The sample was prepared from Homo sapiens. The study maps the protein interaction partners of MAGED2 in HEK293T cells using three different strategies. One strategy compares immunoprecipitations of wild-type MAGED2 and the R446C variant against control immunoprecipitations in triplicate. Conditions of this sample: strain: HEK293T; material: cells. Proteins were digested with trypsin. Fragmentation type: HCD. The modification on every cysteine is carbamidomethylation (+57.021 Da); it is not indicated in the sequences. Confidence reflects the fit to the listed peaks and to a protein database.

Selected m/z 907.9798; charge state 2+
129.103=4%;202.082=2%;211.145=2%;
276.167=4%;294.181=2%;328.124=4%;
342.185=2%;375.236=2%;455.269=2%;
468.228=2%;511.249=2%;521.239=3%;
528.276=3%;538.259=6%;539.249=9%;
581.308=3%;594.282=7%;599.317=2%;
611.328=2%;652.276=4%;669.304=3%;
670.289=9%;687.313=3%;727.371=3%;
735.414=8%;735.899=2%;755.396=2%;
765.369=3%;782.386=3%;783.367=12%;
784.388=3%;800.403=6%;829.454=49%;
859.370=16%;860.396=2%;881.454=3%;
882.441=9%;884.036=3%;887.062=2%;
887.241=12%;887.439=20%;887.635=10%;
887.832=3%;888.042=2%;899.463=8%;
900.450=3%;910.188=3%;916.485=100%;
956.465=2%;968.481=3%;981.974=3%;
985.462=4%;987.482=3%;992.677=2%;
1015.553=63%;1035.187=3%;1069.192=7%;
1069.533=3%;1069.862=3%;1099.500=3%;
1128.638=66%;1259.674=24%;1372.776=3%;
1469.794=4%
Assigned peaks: 276.167 y2 +TR; 375.236 y3 +V; 829.454 y7; 916.485 y8 +S; 1015.553 y9 +V; 1128.638 y10 +L; 1259.674 y11 +M; 1372.776 y12 +L; 735.414 y13(2+) +P; 202.082 b2 +SN; 687.313 b7; 800.403 b8 +L; 899.463 b9 +V; 328.124 b4-H2O; 538.259 b6-H2O; 539.249 b6-NH3; 669.304 b7-H2O; 670.289 b7-NH3; 782.386 b8-H2O; 783.367 b8-NH3; 881.454 b9-H2O; 882.441 b9-NH3; 968.481 b10-H2O; 211.145 int. PL; 342.185 int. PLM; 455.269 int. PLML
First choice: SNSGPLMLVSPQQTVTR (0.99)
Modifications: none
Bonds covered: 10 of 16
Protein match: Transcription initiation factor TFIID subunit 4B (TAF4B, Q92750)
Location: 121-137
Taxon: Homo sapiens